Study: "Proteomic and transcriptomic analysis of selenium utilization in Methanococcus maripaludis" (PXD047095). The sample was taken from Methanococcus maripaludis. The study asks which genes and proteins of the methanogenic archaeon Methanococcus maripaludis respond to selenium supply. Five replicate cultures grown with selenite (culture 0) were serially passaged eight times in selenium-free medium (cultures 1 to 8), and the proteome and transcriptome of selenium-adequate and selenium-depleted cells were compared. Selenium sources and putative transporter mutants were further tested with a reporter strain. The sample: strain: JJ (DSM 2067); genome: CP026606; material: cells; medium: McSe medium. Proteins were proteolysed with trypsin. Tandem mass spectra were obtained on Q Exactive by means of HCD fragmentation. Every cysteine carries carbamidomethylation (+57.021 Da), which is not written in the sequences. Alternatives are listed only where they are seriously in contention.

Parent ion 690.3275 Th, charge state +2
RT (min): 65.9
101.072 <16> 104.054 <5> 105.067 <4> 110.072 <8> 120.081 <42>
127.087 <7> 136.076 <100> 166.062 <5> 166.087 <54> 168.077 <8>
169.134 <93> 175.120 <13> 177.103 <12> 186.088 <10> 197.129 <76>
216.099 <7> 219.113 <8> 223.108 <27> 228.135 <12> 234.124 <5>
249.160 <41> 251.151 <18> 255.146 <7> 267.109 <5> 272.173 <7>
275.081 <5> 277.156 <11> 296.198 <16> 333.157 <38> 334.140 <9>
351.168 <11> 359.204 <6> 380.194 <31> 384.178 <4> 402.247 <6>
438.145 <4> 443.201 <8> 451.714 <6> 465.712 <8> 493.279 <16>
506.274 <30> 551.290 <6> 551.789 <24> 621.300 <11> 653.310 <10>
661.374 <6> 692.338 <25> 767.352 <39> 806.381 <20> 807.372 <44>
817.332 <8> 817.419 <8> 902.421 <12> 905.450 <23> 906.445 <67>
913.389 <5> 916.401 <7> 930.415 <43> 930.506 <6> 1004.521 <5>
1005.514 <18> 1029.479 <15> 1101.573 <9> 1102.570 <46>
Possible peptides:
* IHEICNYVQGF - 99%
Modifications: only the fixed ones; Formula: C62H90N16O18S; Calculated monoisotopic mass: 1378.6340 Da; Backbone bonds with an ion: 9 of 10; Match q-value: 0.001; From protein: Acetyl-CoA decarbonylase/synthase complex subunit beta (cdhC, A0A8T4H066); Position in protein: 90-100; Observed mass: 1378.640 Da; Cleavage: one end was not made by the enzyme; Order not shown by the fragments: I1-H2
Interpreted peaks: 166.087 (y1), 223.108 (y2), 351.168 (y3), 251.151 (b2), 380.194 (b3), 493.279 (b4), 653.310 (b5), 767.352 (b6), 384.178 (b6++), 930.415 (b7), 465.712 (b7++), 1029.479 (b8), 333.157 (y3-H2O), 334.140 (y3-NH3), 913.389 (b7-NH3), 902.421 (a7), 438.145 (int(CNY)), 101.072 (immonium Q), 110.072 (immonium H), 120.081 (immonium F), 136.076 (immonium Y)